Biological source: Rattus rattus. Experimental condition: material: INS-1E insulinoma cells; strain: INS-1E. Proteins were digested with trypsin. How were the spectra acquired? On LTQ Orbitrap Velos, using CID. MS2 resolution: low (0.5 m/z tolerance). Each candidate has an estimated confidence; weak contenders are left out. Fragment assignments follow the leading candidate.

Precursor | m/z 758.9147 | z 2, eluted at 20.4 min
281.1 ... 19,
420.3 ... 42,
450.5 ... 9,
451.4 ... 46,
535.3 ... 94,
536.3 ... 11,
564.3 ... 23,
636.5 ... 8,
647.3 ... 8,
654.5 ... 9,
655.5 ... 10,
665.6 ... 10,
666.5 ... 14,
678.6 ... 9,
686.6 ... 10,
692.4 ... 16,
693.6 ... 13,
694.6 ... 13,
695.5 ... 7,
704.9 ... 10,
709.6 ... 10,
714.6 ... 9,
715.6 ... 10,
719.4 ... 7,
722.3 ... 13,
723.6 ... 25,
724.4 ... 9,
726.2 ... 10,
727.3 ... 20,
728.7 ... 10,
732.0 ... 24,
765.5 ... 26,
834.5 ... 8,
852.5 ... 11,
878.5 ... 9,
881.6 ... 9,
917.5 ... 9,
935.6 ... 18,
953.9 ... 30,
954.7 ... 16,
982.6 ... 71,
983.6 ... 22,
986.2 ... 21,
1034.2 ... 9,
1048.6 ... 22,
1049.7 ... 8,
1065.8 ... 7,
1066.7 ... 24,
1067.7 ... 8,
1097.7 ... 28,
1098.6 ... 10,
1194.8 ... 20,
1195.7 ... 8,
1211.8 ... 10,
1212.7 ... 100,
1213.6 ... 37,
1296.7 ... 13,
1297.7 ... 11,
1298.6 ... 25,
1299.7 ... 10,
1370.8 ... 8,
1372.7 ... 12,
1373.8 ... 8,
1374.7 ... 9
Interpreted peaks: 451.4: y1; 564.3: y2; 665.6: y3; 881.6: y5; 982.6: y6; 1097.7: y7; 420.3: b1; 535.3: b2; 636.5: b3; 765.5: b4; 852.5: b5; 1066.7: b7; 647.3: y3-H2O; 834.5: b5-H2O; 935.6: b6-H2O; 1048.6: b7-H2O; 536.3: b2 M+1; 983.6: y6 M+1; 1049.7: b7-H2O M+1; 1067.7: b7 M+1; 1098.6: y7 M+1
Candidate: [iTRAQ8plex]-DDTESTLK[iTRAQ8plex]
Conf.: 99%
Other possibilities: none close
Modified residues: an iTRAQ 8-plex tag on the N-terminus and an iTRAQ 8-plex tag on K8
Elemental formula: C50[13C]14H109N15[15N]2O24
Calculated mass: 1515.8242 Da
Mass error: -6.1 ppm
Share of listed intensity explained: 43%
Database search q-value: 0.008
Protein match: Symplekin scaffold protein (Sympk, A0A0G2K1E5)
Position in protein: 469-476
Order taken from the database: none